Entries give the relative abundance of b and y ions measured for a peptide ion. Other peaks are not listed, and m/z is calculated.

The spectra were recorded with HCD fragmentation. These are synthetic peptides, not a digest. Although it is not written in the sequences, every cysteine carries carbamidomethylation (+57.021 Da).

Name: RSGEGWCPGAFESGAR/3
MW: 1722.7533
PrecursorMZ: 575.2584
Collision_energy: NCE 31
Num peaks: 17
175.1190 63 y1
244.1404 23 b2
337.1562 140 b6^2
390.2096 152 y4
417.1716 23 b7^2
430.2045 64 b4
446.2196 456 y9^2
487.2259 217 b5
519.2521 186 y5
526.2349 38 y10^2
666.3206 353 y6
673.3052 418 b6
737.3577 140 y7
794.3792 222 y8
833.3359 317 b7
891.4319 999 y9
987.4101 25 b9

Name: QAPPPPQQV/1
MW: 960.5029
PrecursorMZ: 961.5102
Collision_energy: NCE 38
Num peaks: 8
246.1448 78 y2
297.1557 63 b3
374.2034 24 y3
394.2085 31 b4
471.2562 214 y4
568.3090 999 y5
665.3617 413 y6
762.4145 260 y7

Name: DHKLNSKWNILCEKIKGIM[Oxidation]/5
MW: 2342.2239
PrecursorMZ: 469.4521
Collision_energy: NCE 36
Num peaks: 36
166.0532 999 y1
247.6397 16 b4^2
253.0931 744 b2
279.1373 60 y2
289.1725 23 y5^2
304.6612 11 b5^2
336.1588 70 y3
337.1786 63 b8^3
353.2200 55 y6^2
375.1930 54 b9^3
381.1881 102 b3
412.2247 123 b7^2
412.8876 60 b10^3
450.5823 21 b11^3
464.2537 307 y4
494.2722 121 b4
497.7567 340 y8^2
503.9259 17 b12^3
505.2643 287 b8^2
550.3019 33 y13^3
554.2986 449 y9^2
562.2858 210 b9^2
577.3378 190 y5
608.3151 40 b5
610.8407 94 y10^2
617.3270 25 y15^3
618.8278 201 b10^2
667.8622 38 y11^2
675.3699 67 b11^2
695.3471 35 b6
705.4327 55 y6
755.3852 19 b12^2
760.9018 34 y12^2
823.4421 32 b7
834.4753 40 y7
994.5060 33 y8

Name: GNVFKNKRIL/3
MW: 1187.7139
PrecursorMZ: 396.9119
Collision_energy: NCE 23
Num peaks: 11
132.1019 328 y1
172.0717 259 b2
271.1401 30 b3
322.2161 43 y5^2
386.2636 129 y6^2
401.2871 41 y3
459.7978 856 y7^2
509.3320 999 y8^2
529.3820 31 y4
566.3535 40 y9^2
643.4250 100 y5

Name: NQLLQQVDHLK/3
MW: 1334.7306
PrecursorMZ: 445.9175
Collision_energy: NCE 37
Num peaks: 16
147.1128 383 y1
199.1315 35 y3^2
243.1088 999 b2
260.1969 456 y2
306.1792 40 y5^2
356.1928 683 b3
370.2085 43 y6^2
397.2558 839 y3
434.2378 201 y7^2
469.2769 158 b4
490.7798 105 y8^2
512.2827 764 y4
611.3511 612 y5
739.4097 452 y6
867.4683 161 y7
980.5524 34 y8

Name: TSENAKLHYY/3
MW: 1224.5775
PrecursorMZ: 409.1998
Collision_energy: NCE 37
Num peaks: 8
182.0812 418 y1
189.0870 999 b2
345.1445 372 y2
482.2034 425 y3
595.2875 88 y4
723.3824 160 y5
794.4196 128 y6
908.4625 102 y7

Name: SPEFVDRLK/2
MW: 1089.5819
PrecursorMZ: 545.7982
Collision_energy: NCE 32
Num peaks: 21
147.1128 97 y1
185.0921 450 b2
260.1969 32 y2
314.1347 385 b3
315.7003 11 y5^2
389.2345 46 y6^2
416.2034 49 b7^2
416.2980 229 y3
453.7558 103 y7^2
461.2031 105 b4
472.7455 26 b8^2
502.2822 999 y8^2
531.3250 329 y4
560.2715 33 b5
630.3933 563 y5
675.2985 32 b6
777.4617 910 y6
831.3995 79 b7
906.5043 629 y7
944.4836 59 b8
1003.5571 38 y8

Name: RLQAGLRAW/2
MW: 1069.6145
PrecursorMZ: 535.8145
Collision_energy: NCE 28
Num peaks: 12
205.0972 356 y1
270.1924 51 b2
276.1343 259 y2
398.2510 999 b3
433.7696 406 b8^2
469.2881 65 b4
526.3096 102 b5
602.3409 67 y5
639.3937 191 b6
673.3780 91 y6
801.4366 146 y7
914.5207 261 y8

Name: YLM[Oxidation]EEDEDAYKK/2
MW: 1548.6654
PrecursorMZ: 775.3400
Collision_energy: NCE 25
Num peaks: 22
147.1128 99 y1
275.2078 119 y2
277.1547 193 b2
424.1901 186 b3
438.2711 69 y3
509.3082 140 y4
553.2327 74 b4
624.3351 61 y5
637.2663 999 y10^2
682.2753 49 b5
693.8083 403 y11^2
753.3777 158 y6
797.3022 49 b6
868.4047 194 y7
926.3448 12 b7
997.4473 260 y8
1041.3717 58 b8
1112.4088 48 b9
1126.4899 460 y9
1273.5253 469 y10
1275.4722 49 b10
1386.6094 15 y11

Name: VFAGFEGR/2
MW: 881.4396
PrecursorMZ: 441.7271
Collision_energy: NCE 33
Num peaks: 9
175.1190 180 y1
232.1404 103 y2
247.1441 223 b2
283.1401 38 y5^2
361.1830 50 y3
508.2514 70 y4
565.2729 353 y5
636.3100 999 y6
783.3784 270 y7

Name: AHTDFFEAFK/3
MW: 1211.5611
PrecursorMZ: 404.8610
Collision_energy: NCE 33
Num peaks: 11
147.1128 999 y1
183.1128 67 y3^2
209.1033 599 b2
294.1812 484 y2
310.1510 124 b3
365.2183 293 y3
425.1779 484 b4
494.2609 329 y4
572.2463 322 b5
641.3293 63 y5
719.3148 49 b6

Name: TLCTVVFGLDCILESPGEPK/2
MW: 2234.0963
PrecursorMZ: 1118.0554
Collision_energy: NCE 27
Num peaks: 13
244.1656 300 y2
375.1697 93 b3
575.2858 110 b5
614.3144 503 y6
674.3542 143 b6
743.3570 226 y7
856.4411 275 y8
1129.5558 95 y10
1244.5828 391 y11
1357.6667 120 y12
1414.6882 913 y13
1561.7567 999 y14
1660.8251 644 y15

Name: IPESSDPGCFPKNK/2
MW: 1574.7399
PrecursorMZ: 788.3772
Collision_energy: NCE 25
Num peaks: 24
147.1128 11 y1
211.1441 74 b2
261.1557 110 y2
340.1867 68 b3
427.2187 20 b4
474.2420 16 y8^2
486.3035 195 y4
514.2507 30 b5
618.7875 57 y11^2
629.2777 757 b6
633.3719 57 y5
683.3088 84 y12^2
715.3245 41 b13^2
731.8352 999 y13^2
850.4240 14 y7
943.3826 39 b9
947.4767 905 y8
1062.5037 55 y9
1090.4509 109 b10
1149.5358 55 y10
1236.5677 100 y11
1315.5988 18 b12
1365.6104 86 y12
1462.6631 16 y13

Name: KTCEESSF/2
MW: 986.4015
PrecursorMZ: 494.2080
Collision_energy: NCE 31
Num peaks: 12
166.0863 999 y1
230.1499 26 b2
253.1183 321 y2
260.1152 3 b4^2
324.6365 13 b5^2
340.1503 19 y3
368.1525 7 b6^2
390.1806 31 b3
519.2231 86 b4
648.2657 163 b5
735.2978 163 b6
822.3298 230 b7